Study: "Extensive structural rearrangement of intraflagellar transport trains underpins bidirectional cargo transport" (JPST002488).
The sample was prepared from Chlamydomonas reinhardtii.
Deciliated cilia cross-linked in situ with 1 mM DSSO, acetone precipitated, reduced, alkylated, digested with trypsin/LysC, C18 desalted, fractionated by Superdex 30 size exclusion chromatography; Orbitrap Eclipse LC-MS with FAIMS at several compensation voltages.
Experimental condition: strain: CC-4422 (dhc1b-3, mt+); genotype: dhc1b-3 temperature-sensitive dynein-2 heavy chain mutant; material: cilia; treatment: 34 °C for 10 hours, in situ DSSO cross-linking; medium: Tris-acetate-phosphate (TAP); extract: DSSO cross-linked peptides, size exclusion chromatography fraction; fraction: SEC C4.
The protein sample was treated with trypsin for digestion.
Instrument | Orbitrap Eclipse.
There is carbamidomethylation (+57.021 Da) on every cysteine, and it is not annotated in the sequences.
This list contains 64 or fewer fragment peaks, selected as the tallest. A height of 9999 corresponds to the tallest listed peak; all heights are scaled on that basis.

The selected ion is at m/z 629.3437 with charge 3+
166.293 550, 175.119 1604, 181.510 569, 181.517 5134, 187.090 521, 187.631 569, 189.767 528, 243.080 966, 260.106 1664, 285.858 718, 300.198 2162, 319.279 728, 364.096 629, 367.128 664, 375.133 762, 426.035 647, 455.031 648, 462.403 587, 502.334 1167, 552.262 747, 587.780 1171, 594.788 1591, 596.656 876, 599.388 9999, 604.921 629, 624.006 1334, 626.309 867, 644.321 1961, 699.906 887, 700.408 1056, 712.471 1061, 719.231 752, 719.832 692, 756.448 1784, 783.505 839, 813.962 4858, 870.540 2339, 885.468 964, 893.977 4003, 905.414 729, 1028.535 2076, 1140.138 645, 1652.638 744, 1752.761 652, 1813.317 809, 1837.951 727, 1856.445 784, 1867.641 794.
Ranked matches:
  VCDLERDKSALPTLLR (99%)
Mods: only the fixed ones
Formula: C80H140N24O26S
Calculated mass: 1885.0091 Da
Error: +0.1 ppm
Bond coverage: 10 of 15
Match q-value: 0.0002
From protein: WW domain-containing protein (CHLRE_06g278234v5, A0A2K3DP80)
What each peak is: 175.119 -> y1, 502.334 -> y4, 599.388 -> y5, 300.198 -> y5^2, 712.471 -> y6, 783.505 -> y7, 870.540 -> y8, 699.906 -> y12^2, 756.448 -> y13^2, 813.962 -> y14^2, 893.977 -> y15^2, 260.106 -> b2, 375.133 -> b3, 552.262 -> b9^2, 587.780 -> b10^2, 644.321 -> b11^2, 885.468 -> y15-NH3^2, 700.408 -> y12^2 isotope